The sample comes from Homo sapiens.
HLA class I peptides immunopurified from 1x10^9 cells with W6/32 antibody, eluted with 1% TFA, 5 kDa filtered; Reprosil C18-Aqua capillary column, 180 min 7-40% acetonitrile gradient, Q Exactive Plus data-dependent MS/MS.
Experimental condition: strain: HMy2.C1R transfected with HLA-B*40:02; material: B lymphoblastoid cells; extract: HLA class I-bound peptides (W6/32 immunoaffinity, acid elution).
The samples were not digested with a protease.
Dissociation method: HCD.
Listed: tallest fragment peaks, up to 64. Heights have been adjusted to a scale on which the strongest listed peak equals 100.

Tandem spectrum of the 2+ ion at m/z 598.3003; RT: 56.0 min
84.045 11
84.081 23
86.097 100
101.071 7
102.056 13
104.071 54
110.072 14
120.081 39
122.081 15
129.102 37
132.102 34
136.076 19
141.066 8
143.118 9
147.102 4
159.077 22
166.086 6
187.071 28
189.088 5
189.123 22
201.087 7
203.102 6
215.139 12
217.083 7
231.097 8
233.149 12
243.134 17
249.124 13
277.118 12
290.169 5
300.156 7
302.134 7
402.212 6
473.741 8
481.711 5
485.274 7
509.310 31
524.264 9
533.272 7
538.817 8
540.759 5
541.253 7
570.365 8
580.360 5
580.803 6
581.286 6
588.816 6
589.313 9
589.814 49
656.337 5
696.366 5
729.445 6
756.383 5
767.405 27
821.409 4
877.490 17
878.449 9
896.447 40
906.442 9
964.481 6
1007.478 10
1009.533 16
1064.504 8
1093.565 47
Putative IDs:
1. GEIEARYSTGL: 0.99
Molecular formula: C51H82N14O19; Calculated monoisotopic mass: 1194.5881 Da; Explained intensity: 38%; Cleavages seen: 8 of 10; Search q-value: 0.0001; Protein: Chromosome transmission fidelity protein 8 homolog (CHTF8, P0CG13); Precursor neutral mass: 1194.586 Da
Annotated peaks: [(84.05, "imm(E-H2O)"), (86.10, "imm(L/I)"), (102.06, "imm(E)"), (132.10, "y1"), (136.08, "imm(Y)"), (159.08, "a2"), (187.07, "b2"), (189.12, "y2"), (290.17, "y3"), (300.16, "b3"), (656.34, "b6"), (696.37, "y6"), (767.41, "y7"), (896.45, "y8"), (1007.48, "b9"), (1009.53, "y9"), (1064.50, "b10")]